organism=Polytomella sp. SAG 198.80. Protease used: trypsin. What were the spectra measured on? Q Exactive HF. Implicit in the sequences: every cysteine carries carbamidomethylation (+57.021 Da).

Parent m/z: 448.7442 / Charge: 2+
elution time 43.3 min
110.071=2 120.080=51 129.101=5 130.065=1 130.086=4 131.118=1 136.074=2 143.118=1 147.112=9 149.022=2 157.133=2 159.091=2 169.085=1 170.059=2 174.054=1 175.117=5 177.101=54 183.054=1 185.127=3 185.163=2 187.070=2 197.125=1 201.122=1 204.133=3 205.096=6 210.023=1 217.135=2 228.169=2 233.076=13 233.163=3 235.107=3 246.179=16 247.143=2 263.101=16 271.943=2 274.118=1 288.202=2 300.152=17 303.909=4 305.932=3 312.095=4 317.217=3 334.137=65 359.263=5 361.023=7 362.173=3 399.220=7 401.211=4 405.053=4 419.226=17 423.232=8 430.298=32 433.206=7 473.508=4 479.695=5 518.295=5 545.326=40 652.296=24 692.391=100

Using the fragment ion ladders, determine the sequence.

The precursor's neutral mass is 895.474 Da, given m/z 448.7442 and charge 2+.

Starting from water plus a proton (19.018), the y series reads from the C-terminus:
y1 147.112: +128.094 = K
y2 246.179: +99.067 = V
y3 359.263: +113.084 = L/I
y4 430.298: +71.035 = A
y5 545.326: +115.028 = D
y6 692.391: +147.065 = F
From the end of the y ladder to the whole peptide (MH+): 204.09 = a gap that fits F + G (order open)

The steps fix (204.09 Da)FDALVK, where a mass stands for residues that they leave open. Any L could be I.

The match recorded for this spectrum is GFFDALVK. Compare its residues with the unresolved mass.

- GF: calculated 204.090, observed 204.09
Total: 895.480 Da calculated, 895.474 Da from the precursor.

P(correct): 0.99
Labelled peaks: 147.112 y1 +K | 246.179 y2 +V | 359.263 y3 +L | 430.298 y4 +A | 545.326 y5 +D | 692.391 y6 +F | 205.096 b2 +GF | 129.101 y1-H2O | 130.086 y1-NH3 | 228.169 y2-H2O | 177.101 a2 | 157.133 int(AL-CO) | 185.127 int(AL) | 187.070 int(DA) | 235.107 int(FD-CO) | 263.101 int(FD) | 300.152 int(DAL) | 334.137 int(FDA) | 399.220 int(DALV) | 120.080 F immonium